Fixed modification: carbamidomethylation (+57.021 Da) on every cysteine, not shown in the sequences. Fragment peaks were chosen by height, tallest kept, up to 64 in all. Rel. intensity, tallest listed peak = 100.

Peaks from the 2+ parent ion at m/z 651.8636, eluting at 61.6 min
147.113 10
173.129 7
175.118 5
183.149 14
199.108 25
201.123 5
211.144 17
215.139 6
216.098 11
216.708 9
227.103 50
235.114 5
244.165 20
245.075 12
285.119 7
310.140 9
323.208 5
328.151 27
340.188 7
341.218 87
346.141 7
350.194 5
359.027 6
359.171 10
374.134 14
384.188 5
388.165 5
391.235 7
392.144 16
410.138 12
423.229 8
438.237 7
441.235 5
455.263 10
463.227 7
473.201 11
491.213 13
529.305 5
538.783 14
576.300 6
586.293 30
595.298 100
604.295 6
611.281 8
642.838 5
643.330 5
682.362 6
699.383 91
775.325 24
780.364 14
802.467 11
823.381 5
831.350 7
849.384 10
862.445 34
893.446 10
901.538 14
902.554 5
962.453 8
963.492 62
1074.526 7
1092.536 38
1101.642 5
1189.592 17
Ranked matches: {"TNSVVAVDLAVSK": "90%"}
PTMs: none
Formula: C56H99N15O20
Monoisotopic mass: 1301.7191 Da
Mass error: -4.9 ppm
Bond coverage: 4 of 12
Protein: Nidogen-1 (NID1, A6QNS6)
Species: Bos taurus
Neutral mass: 1301.713 Da
Assignments:
147.113  y1+
802.467  y8+
901.538  y9+
216.098  b2+
285.119  b3-H2O+
384.188  b4-H2O+
Probably co-isolated: IPETYPFNPPK [z=2] - b2+ 211.144, y2+ 244.165, b3+ 340.188, y3+ 341.218, b4+ 441.235, y4+ 455.263, b5+ 604.295, y6+ 699.383, y7+ 862.445, y8+ 963.492, y9+ 1092.536, y10+ 1189.592

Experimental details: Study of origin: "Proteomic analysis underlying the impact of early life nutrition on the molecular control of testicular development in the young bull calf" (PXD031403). The sample under study is from Bos taurus. Testis tissue homogenized, digested with PreOmics iST kit; label-free DDA on Q Exactive HF-X with M-Class UPLC, C18 column, 85 min gradient. The sample: material: testes parenchyma. Digested with trypsin. Fragmentation used: HCD.